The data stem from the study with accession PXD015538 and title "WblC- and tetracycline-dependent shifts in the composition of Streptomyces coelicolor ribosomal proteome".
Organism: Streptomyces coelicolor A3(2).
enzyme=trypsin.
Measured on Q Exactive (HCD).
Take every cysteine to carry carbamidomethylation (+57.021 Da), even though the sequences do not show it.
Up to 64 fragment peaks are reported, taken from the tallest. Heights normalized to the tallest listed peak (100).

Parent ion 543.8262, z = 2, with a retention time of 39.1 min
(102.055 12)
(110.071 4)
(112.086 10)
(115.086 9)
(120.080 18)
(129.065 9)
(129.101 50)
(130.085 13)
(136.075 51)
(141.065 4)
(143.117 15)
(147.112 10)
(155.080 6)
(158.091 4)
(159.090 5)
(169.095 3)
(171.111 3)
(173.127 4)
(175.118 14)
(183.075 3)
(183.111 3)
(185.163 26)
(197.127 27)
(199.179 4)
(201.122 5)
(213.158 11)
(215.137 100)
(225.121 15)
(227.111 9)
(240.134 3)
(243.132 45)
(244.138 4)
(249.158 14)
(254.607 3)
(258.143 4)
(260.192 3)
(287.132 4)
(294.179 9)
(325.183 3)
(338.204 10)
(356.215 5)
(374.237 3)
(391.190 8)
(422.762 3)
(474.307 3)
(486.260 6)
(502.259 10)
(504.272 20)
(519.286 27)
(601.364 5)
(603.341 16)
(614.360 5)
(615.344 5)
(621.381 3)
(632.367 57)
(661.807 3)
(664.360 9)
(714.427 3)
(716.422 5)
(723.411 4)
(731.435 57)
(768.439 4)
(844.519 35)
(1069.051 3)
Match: ELLVLSREK
P(correct): 99%
Intensity explained: 63% | Backbone bonds with an ion: 5 of 8 | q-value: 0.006 | Protein: Small ribosomal subunit protein uS2 (rpsB, O31212) | Location: 134-142 | Organism: Streptomyces coelicolor | Order taken from the database: E1-L2, S6-E8
Annotation:
147.11  y1
519.29  y4
632.37  y5
731.44  y6
844.52  y7
422.76  y7++
243.13  b2
356.22  b3
129.10  y1-H2O
130.09  y1-NH3
258.14  y2-H2O
502.26  y4-NH3
614.36  y5-H2O
615.34  y5-NH3
225.12  b2-H2O
338.20  b3-H2O
102.06  a1
215.14  a2
173.13  LS-CO internal
183.11  LS-H2O internal
185.16  LV-CO internal
201.12  LS internal
213.16  LV internal
244.14  SR internal
486.26  LSRE internal
112.09  Imm-R-NH3